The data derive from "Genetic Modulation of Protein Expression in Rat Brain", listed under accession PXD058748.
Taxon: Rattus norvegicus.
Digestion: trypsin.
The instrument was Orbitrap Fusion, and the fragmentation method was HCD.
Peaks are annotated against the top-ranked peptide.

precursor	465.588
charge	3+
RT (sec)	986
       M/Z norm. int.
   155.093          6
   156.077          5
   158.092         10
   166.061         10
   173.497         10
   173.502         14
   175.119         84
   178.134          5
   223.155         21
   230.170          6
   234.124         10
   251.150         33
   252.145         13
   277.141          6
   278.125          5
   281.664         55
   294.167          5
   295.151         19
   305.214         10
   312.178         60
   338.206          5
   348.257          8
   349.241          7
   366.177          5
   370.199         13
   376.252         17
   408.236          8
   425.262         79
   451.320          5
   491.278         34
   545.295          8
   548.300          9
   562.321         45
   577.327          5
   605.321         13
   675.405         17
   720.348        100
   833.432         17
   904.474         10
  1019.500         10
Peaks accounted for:
y1+ +R: 175.12
y2+ +H: 312.18
y3+ +I: 425.26
y4+ +H: 562.32
y4++: 281.66
y5+ +I: 675.41
y5++: 338.21
y8+ +GGD: 904.47
y9+ +D: 1019.50
b1+ +(+304.21)-A: 376.25
b2+ +D: 491.28
b3+ +G: 548.30
b4+ +G: 605.32
b5+ +D: 720.35
b6+ +I: 833.43
y1-NH3+: 158.09
y2-H2O+: 294.17
y2-NH3+: 295.15
y3-NH3+: 408.24
y4-NH3+: 545.30
a1+: 348.26
a4+: 577.33
int IH-CO: 223.16
int IH: 251.15
int DIH: 366.18
whole tag: 305.21
Proposed peptide: (+304.21)-ADGGDIHIHR
Chance of being right: 0.99
Matched intensity: 86% | Bonds covered: 9 of 9 | Observed mass: 1393.742 Da | Order taken from the database: none